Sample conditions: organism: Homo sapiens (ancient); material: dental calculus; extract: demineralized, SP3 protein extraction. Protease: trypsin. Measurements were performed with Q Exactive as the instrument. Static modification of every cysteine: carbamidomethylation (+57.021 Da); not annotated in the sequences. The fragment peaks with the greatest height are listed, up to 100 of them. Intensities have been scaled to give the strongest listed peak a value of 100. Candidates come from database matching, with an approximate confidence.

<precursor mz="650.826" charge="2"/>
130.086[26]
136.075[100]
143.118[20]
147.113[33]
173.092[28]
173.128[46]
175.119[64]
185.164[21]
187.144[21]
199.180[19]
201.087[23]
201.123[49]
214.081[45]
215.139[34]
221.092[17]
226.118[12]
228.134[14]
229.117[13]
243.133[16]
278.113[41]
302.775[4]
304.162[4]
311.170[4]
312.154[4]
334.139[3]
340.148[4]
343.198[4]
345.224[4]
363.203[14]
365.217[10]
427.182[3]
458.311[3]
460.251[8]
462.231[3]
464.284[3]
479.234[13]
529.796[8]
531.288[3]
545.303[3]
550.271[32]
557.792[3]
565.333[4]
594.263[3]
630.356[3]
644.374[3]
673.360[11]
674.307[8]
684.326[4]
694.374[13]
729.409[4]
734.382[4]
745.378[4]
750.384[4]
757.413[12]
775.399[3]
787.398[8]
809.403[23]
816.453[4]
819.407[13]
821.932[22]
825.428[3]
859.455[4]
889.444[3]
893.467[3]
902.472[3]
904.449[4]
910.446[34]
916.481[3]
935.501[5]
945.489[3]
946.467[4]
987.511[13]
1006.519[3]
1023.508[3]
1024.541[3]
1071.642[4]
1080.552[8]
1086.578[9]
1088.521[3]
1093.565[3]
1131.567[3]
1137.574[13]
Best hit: YGGLTN[Deamidated]ETVAFK
Estimated confidence: 99%
Mods: deamidation on N6; Monoisotopic mass: 1299.6347 Da; Share of listed intensity explained: 32%; Cleavages seen: 10 of 11; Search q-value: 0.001; Residues the ladder does not order: A10-F11
Labelled peaks:
130.086 → y1-NH3
136.075 → imm(Y)
147.113 → y1
221.092 → b2
228.134 → internal-GGL
278.113 → b3
365.217 → y3
464.284 → y4
565.333 → y5
694.374 → y6
809.403 → y7
910.446 → y8
1080.552 → y10
1137.574 → y11